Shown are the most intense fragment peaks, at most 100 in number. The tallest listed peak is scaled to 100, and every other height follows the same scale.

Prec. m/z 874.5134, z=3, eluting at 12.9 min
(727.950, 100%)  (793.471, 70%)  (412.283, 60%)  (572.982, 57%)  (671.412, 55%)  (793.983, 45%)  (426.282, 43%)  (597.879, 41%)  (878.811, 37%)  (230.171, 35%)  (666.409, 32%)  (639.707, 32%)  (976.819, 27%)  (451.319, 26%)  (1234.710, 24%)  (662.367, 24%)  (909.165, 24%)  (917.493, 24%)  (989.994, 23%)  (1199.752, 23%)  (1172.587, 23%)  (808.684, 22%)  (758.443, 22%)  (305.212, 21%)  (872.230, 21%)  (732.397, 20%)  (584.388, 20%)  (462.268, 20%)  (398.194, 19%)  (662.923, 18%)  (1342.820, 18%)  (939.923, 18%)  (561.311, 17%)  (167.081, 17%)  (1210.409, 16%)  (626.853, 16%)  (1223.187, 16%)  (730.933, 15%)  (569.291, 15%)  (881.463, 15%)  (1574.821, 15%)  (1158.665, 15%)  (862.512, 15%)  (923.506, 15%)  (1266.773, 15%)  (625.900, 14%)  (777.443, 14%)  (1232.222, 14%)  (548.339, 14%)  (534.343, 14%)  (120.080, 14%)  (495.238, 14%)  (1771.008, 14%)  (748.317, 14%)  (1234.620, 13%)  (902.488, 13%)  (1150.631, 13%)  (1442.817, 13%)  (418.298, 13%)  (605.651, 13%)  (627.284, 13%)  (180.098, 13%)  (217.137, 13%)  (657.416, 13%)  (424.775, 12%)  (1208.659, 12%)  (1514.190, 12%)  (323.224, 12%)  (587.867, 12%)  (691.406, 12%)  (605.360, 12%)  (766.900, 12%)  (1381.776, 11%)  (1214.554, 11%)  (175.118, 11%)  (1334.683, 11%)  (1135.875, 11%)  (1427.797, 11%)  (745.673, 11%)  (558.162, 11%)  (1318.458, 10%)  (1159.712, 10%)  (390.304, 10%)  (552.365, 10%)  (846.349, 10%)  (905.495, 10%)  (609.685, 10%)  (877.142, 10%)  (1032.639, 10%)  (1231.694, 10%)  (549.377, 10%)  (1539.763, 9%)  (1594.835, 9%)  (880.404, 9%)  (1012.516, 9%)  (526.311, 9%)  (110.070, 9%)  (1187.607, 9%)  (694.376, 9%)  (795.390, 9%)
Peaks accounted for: 451.319 is y1 +K[TMTpro], 552.365 is y2 +T, 666.409 is y3 +N, 923.506 is y5 +EQ, 462.268 is y5 2+, 1427.797 is y9, 1771.008 is y12 +PFV, 426.282 is b2 2+ +[TMTpro]-NK[TMTpro], 548.339 is b4 2+ +PF, 597.879 is b5 2+ +V, 671.412 is b6 2+ +F, 727.950 is b7 2+ +L, 793.471 is b8 2+ +M, 777.443 is y4-NH3, 905.495 is y5-H2O, 120.080 is immonium F, 305.212 is tag ion
First choice: [TMTpro]-NK[TMTpro]PFVFLMIEQNTK[TMTpro] [confident]
Mods: a TMTpro tag on the N-terminus, a TMTpro tag on K2 and a TMTpro tag on K14; Chemical formula: C103[13C]21H200N22[15N]6O30S; Calculated mass: 2620.5233 Da; Precursor mass error: -1.9 ppm; Explained intensity: 27%; Source protein: Alpha-1-antitrypsin (SERPINA1, P01009); Position in protein: 391-404; Species: Homo sapiens; Residues whose order the peaks leave open: N1-K2, P3-F4, E10-Q11

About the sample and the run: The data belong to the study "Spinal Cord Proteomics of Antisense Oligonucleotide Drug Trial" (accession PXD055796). The sample was sourced from Homo sapiens. Sample conditions: run type: fraction series; material: spinal cord tissue; extract: high-pH reversed-phase peptide fraction; fraction: 49. Protein cleavage by trypsin. The mass spectrometer used was Orbitrap Astral, with HCD as the fragmentation method.